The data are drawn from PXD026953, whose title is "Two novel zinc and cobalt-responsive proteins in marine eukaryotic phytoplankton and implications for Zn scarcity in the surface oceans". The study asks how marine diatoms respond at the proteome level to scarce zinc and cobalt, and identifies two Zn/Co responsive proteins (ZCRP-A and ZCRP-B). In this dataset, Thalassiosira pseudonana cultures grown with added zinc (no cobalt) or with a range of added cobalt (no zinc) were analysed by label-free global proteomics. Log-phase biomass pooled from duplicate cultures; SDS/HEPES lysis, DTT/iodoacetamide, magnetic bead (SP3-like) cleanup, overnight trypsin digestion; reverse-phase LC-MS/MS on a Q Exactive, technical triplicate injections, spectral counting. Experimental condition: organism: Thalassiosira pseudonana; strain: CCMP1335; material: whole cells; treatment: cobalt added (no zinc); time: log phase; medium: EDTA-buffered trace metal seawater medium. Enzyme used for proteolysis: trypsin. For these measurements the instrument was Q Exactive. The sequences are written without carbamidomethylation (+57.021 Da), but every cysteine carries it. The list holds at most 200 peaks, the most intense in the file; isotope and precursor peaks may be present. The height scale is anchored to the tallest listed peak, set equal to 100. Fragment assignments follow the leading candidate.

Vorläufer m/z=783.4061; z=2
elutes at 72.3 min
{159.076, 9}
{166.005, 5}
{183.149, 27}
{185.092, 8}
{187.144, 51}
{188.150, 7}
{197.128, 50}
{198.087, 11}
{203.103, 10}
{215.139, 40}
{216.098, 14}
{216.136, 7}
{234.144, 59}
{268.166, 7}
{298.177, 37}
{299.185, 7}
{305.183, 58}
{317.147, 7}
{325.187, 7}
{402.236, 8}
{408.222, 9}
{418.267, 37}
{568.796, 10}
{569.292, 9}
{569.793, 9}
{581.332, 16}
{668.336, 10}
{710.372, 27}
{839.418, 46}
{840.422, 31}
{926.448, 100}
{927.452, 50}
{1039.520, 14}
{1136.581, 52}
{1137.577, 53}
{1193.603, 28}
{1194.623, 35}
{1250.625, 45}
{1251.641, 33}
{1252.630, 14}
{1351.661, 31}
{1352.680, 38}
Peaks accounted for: 234.14 is y2+; 305.18 is y3+; 418.27 is y4+; 581.33 is y5+; 710.37 is y6+; 839.42 is y7+; 926.45 is y8+; 1039.52 is y9+; 1136.58 is y10+; 568.80 is y10++; 1193.60 is y11+; 1250.63 is y12+; 1351.66 is y13+; 215.14 is b2+; 216.14 is y2-H2O+; 197.13 is b2-H2O+; 298.18 is b3-H2O+; 187.14 is a2+; 159.08 is int TG; 185.09 is int TT-H2O; 198.09 is int TGG-H2O; 203.10 is int TT; 216.10 is int TGG; 268.17 is int GPL; 317.15 is int TTGG; 325.19 is int GGPL; 188.15 is a2+ isotope; 569.29 is y10++ isotope; 569.79 is y10++ 2nd isotope; 840.42 is y7+ isotope; 927.45 is y8+ isotope; 1137.58 is y10+ isotope
Possible peptides: {"LTTGGPLSEEYLASK": 0.99}
PTMs: none; Chemical formula: C69H112N16O25; Precursor mass error: -0.5 ppm; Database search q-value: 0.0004; Neutral mass: 1564.798 Da